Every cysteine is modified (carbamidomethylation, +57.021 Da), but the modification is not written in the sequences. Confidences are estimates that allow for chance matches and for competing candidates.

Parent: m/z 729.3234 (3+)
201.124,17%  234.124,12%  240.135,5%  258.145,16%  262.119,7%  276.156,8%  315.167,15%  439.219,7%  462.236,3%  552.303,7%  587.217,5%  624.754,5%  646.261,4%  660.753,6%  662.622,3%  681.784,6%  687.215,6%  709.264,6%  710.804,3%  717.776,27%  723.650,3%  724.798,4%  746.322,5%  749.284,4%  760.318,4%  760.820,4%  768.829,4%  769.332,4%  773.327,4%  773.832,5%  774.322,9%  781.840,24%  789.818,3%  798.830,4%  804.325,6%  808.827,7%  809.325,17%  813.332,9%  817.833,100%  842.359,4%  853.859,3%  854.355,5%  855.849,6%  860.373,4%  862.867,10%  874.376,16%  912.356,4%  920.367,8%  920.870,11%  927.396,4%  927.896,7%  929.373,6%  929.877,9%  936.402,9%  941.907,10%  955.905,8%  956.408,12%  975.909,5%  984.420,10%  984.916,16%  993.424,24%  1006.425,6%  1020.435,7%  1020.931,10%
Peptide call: SINFVGNYWQSNADLYEK + a calcium ion in place of two protons (+37.947 Da) (site open)
Match probability: 40%
Lower-ranked matches: none close
Assigned peaks: 201.124 is b2, 258.145 is y2-H2O, 276.156 is y2, 315.167 is b3, 439.219 is y3, 462.236 is b4, 552.303 is y4, 662.622 is y16³⁺, 723.650 is prec-NH3³⁺, 804.325 is y13-H2O²⁺, 813.332 is y13²⁺, 853.859 is y14-H2O²⁺, 854.355 is y14-NH3²⁺, 862.867 is y14²⁺, 927.396 is y15-H2O²⁺, 927.896 is y15-NH3²⁺, 936.402 is y15²⁺, 984.420 is y16-H2O²⁺, 984.916 is y16-NH3²⁺, 993.424 is y16²⁺

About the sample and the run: Sample organism: Galleria mellonella. Saliva diluted in Tris-Cl/NaCl/DTT/glycerol buffer; tryptic peptides separated on Easy-nLC 1000 with PepMap C18 (15 cm), 60 min gradient; Q Exactive HF, data-dependent top-15 HCD, positive mode; Sequest/Proteome Discoverer search. Recorded for this sample: material: saliva; time: larva; medium: beeswax. The sample was digested using trypsin. The mass spectrometer was Q Exactive HF.